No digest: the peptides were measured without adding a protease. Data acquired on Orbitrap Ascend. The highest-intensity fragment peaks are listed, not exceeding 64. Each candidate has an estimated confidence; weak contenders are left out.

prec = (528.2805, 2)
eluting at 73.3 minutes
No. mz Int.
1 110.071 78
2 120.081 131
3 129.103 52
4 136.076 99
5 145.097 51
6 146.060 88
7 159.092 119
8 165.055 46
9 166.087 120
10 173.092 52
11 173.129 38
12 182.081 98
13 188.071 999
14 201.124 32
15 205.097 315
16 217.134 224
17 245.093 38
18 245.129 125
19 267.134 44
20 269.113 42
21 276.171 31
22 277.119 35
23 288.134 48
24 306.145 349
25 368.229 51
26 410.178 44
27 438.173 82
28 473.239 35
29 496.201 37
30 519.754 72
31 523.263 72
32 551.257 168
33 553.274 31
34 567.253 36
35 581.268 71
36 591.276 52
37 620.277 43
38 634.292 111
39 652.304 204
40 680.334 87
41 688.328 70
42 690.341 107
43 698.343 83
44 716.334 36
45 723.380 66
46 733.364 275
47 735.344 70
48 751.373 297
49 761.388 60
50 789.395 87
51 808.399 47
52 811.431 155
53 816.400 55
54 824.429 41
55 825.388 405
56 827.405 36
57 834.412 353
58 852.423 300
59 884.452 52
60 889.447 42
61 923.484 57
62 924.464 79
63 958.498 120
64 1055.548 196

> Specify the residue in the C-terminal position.
Leucine or isoleucine (L/I)

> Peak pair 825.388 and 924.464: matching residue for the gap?
Measured gap 99.076 versus residue mass 99.068: a match to valine (V).

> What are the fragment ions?
368.229: y3 +HVI | 698.343: y6 +DSQ | 811.431: y7 +I | 958.498: y8 +F | 245.129: b2 +PF | 473.239: b4 +ID | 688.328: b6 +SQ | 825.388: b7 +H | 924.464: b8 +V | 680.334: y6-H2O | 217.134: a2 | 1055.548: parent | 110.071: immonium H | 120.081: immonium F

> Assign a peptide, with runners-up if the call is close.
PFIDSQHVI
Conf.: confident
Also possible: none
Likely co-fragmented peptide: GENHLTVTW [z=2] - 205.097: y1 | 306.145: y2 | 438.173: b4 | 551.257: b5 | 652.304: b6 | 751.373: b7 | 852.423: b8